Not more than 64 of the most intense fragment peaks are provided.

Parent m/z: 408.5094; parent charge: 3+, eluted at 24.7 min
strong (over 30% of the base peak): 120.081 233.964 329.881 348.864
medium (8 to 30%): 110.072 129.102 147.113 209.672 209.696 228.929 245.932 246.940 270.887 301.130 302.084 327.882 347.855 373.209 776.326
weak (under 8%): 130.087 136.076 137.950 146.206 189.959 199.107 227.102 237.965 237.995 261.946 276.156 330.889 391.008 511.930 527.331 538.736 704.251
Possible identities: {"FYHQC(+57.02)DPEK": "near certain"}
PTMs: carbamidomethylation on C5; Mass error: -1.1 ppm; Explained intensity: 35%; Bond coverage: 4 of 8; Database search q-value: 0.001
Interpreted peaks: 110.072 = immonium H | 120.081 = immonium F | 129.102 = y(1)-H2O | 130.087 = y(1)-NH3 | 136.076 = immonium Y | 147.113 = y(1) | 276.156 = y(2) | 373.209 = y(3) | 776.326 = y(6)

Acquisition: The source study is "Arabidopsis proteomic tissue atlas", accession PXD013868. organism=Arabidopsis thaliana. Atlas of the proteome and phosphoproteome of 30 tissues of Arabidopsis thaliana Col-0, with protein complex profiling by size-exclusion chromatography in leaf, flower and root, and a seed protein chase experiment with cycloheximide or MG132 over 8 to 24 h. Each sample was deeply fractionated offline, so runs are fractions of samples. Sample details: strain: Columbia-0; genotype: wild type. The peptides result from digestion with trypsin. For these measurements the instrument was Q Exactive HF and fragmentation was done by HCD.